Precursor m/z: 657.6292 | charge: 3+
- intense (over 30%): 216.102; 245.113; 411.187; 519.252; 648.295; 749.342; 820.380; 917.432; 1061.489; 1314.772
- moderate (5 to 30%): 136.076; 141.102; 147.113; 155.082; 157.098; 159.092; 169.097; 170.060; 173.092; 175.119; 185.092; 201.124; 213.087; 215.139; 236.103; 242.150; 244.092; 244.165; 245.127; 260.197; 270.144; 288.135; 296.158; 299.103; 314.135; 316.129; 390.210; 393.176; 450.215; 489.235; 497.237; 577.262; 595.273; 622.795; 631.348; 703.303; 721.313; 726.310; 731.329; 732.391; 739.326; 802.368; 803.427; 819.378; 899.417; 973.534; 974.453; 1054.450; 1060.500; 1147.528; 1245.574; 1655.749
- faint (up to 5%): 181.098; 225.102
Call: WEPPTDPSSGPATEESQR, 0.99
Modified residues: none; Error: +0.2 ppm; Share of listed intensity explained: 66%; Cleavages seen: 12 of 17; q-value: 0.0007; From protein: Xin actin-binding repeat-containing protein 1 (Xirp1, O70373); Location: 950-967; Species: Mus musculus
Ion assignments: 141.102 is internal PA-CO; 155.082 is internal GP; 157.098 is internal PS-CO; 159.092 is imm W; 169.097 is internal PA; 173.092 is internal AT; 175.119 is y1; 185.092 is internal PS; 213.087 is internal DP; 270.144 is internal PAT; 288.135 is a2; 296.158 is internal PPT; 314.135 is internal PTD; 316.129 is b2; 390.210 is y3; 411.187 is internal PPTD; 450.215 is y8-H2O^2+; 497.237 is internal PSSGPA; 519.252 is y4; 595.273 is internal PPTDPS; 648.295 is y5; 726.310 is b6; 731.329 is y14^2+; 749.342 is y6; 802.368 is y7-H2O; 819.378 is y16-H2O^2+; 820.380 is y7; 899.417 is y8-H2O; 917.432 is y8; 974.453 is y9; 1054.450 is b10; 1061.489 is y10; 1245.574 is y12; 1655.749 is y16

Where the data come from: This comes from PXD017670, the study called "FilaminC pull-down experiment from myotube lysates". Species in the dataset: Homo sapiens and Mus musculus. Experimental condition: strain: C2 myotubes; material: myotube lysate pull-down eluate (gel band). Proteins were cut into peptides with trypsin. Analysis was carried out on Q Exactive. Note that fragments of known charge are reported as if singly charged.